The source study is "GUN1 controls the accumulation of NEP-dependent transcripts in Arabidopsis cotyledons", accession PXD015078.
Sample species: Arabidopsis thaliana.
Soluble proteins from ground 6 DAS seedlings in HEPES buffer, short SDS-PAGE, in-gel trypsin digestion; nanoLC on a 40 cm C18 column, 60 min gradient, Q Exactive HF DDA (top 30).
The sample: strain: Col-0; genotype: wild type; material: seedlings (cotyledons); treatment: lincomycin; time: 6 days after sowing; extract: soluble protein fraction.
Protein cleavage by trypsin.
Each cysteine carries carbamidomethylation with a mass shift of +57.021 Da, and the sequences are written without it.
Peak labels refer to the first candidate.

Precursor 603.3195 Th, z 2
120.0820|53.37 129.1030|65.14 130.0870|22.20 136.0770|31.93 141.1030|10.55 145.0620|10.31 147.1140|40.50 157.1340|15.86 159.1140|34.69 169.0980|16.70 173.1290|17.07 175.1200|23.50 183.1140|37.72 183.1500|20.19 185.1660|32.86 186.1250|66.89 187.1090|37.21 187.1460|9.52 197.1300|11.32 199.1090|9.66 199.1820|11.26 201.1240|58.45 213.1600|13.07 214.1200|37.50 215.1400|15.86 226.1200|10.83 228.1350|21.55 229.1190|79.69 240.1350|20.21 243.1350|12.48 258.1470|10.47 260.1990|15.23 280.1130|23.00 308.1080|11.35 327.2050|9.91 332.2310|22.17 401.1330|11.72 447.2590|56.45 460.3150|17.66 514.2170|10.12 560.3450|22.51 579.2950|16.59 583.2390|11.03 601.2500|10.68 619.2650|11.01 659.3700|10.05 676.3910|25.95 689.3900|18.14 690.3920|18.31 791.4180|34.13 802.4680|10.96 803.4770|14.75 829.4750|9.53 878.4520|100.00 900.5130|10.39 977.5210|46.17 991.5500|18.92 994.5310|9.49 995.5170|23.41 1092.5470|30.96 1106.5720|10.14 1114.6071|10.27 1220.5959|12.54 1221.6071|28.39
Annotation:
mz,ion
129.10,y1-H2O
130.09,y1-NH3
147.11,y1
201.12,a2
229.12,b2
260.20,y2
460.32,y4
659.37,y6-NH3
676.39,y6
791.42,y7
878.45,y8
977.52,y9
1092.55,y10
Suggested sequence: LDVSDSESLLK (0.99)
Modifications: none
Calculated monoisotopic mass: 1204.6187 Da
Precursor error: +4.8 ppm
Bond coverage: 8 of 10
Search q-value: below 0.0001